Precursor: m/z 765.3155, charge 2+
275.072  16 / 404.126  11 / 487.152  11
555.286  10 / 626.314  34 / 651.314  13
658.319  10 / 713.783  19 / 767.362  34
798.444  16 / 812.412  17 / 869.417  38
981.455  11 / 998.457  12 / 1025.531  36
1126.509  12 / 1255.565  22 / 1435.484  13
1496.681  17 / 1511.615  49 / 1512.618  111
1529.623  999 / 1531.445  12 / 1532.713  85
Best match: NC(cam)EQEGWAGHWR
Estimated probability: 0.90
Modified residues: carbamidomethylation on C2
Source protein: Putative peptidase domain-containing protein (PDIGIT_LOCUS2863, A0A9W4U5V0)
Position in protein: 132-143
Species: Periconia digitata
Peak labels:
555.286,y_4
626.314,y_5
869.417,y_7
998.457,y_8
1126.509,y_9
1255.565,y_10
404.126,b_3

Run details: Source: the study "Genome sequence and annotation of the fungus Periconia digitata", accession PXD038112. This sample is of Periconia digitata origin. Cleaved with trypsin. Measurements were performed with timsTOF Pro as the instrument.